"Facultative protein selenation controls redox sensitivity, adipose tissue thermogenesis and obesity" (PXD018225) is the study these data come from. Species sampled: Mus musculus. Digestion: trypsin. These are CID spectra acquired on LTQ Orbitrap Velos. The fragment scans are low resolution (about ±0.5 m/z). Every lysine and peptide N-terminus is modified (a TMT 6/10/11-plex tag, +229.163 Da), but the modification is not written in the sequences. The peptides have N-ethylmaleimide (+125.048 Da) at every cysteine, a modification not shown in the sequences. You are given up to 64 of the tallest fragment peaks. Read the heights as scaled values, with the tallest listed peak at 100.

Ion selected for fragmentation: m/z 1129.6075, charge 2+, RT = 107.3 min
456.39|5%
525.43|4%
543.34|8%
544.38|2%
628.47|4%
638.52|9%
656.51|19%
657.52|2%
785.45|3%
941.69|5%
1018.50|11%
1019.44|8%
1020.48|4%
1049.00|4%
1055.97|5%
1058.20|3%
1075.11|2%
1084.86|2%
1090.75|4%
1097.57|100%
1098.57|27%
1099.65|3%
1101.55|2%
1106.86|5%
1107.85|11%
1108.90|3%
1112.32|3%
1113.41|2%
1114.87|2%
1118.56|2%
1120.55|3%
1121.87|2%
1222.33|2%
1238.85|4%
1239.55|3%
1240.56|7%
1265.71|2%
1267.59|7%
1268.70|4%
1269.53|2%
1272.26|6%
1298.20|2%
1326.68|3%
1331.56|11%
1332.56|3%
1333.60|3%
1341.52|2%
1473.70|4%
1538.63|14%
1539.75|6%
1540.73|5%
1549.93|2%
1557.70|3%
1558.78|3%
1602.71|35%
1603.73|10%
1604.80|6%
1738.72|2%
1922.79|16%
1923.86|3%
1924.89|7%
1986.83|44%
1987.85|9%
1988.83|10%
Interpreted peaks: 785.45 is y7, 1602.71 is y14, 456.39 is b2, 543.34 is b3, 656.51 is b4, 1326.68 is b10, 1473.70 is b11, 1986.83 is b16, 525.43 is b3-H2O, 638.52 is b4-H2O, 628.47 is a4, 1120.55 is p-H2O++, 544.38 is b3 13C, 657.52 is b4 13C, 1603.73 is y14 13C, 1987.85 is b16 13C
Ranking:
1. LLSLPPEAFEM(ox)PLTSDPR (prob. 90%)
Chemical formula: C99[13C]4H165N22[15N]O31S | Error: +6.1 ppm | Intensity explained: 32% | Bonds covered: 6 of 17 | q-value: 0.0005 | Protein: Hormone-sensitive lipase (Lipe, P54310) | Position in protein: 266-283 | Precursor neutral mass: 2257.200 Da | Order not fixed by the main ion series: L1-L2, P5-E10, P12-D16, P17-R18